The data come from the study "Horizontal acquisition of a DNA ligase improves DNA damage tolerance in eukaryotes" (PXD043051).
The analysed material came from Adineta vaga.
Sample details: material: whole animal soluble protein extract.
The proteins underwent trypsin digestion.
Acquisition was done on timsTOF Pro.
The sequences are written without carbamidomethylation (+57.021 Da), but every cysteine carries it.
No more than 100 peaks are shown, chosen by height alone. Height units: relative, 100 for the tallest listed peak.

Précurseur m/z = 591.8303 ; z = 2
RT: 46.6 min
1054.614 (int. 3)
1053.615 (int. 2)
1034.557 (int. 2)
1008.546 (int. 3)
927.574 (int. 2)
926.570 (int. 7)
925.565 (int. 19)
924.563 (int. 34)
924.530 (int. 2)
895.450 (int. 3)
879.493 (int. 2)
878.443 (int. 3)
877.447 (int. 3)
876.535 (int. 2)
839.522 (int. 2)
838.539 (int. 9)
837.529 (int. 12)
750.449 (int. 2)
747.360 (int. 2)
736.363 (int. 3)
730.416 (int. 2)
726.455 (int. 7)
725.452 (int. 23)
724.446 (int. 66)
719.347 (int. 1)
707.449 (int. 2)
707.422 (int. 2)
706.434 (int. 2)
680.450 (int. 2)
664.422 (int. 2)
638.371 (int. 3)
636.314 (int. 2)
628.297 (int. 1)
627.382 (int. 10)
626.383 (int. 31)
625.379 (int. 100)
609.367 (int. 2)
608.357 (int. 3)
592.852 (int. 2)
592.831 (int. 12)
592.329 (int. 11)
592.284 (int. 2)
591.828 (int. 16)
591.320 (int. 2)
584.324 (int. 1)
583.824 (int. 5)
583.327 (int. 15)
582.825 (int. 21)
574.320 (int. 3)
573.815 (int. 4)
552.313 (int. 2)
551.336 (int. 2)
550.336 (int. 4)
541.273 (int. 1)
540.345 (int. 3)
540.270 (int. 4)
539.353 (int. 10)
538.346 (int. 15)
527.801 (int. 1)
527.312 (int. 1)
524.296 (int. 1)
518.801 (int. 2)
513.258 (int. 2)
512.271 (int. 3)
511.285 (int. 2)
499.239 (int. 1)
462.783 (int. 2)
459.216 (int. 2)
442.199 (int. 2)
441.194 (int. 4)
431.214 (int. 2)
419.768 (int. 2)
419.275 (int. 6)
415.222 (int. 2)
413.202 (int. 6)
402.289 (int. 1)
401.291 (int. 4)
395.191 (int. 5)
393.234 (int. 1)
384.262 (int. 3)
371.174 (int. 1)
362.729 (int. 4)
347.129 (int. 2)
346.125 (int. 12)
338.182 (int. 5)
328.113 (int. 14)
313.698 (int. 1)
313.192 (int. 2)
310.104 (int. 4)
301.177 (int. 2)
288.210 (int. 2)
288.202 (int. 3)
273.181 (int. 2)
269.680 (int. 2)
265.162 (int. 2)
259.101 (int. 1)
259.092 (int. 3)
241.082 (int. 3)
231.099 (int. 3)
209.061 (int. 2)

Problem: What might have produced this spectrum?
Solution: {"EESLVSHLLR": "very high, 99%"}

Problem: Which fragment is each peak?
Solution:
231.099: a2
241.082: b2-H2O
259.092: b2
288.202: y2
313.192: y5++
328.113: b3-H2O
338.182: int SHL
346.125: b3
347.129: b3 M+1
362.729: y6++
384.262: y3-NH3
401.291: y3
419.275: y7++
431.214: a4
441.194: b4-H2O
442.199: b4-H2O M+1
459.216: b4
462.783: y8++
518.801: y9-NH3++
527.312: y9++
538.346: y4
539.353: y4 M+1
540.270: b5-H2O
541.273: b5-H2O M+1
582.825: prec-H2O++
583.327: prec-H2O++ M+1
583.824: prec-H2O++ M+2
584.324: prec-H2O++ M+3
591.828: prec++
592.329: prec++ M+1
592.831: prec++ M+2
608.357: y5-NH3
625.379: y5
626.383: y5 M+1
627.382: y5 M+2
706.434: y6-H2O
707.422: y6-NH3
724.446: y6
725.452: y6 M+1
726.455: y6 M+2
837.529: y7
838.539: y7 M+1
877.447: b8-H2O
878.443: b8-H2O M+1
895.450: b8
924.563: y8
925.565: y8 M+1
926.570: y8 M+2
927.574: y8 M+3
1008.546: b9
1053.615: y9

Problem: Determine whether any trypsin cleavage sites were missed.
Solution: Missed sites: 0.

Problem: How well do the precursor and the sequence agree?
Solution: That is an error of +4.7 ppm, since the calculated m/z is 591.8275.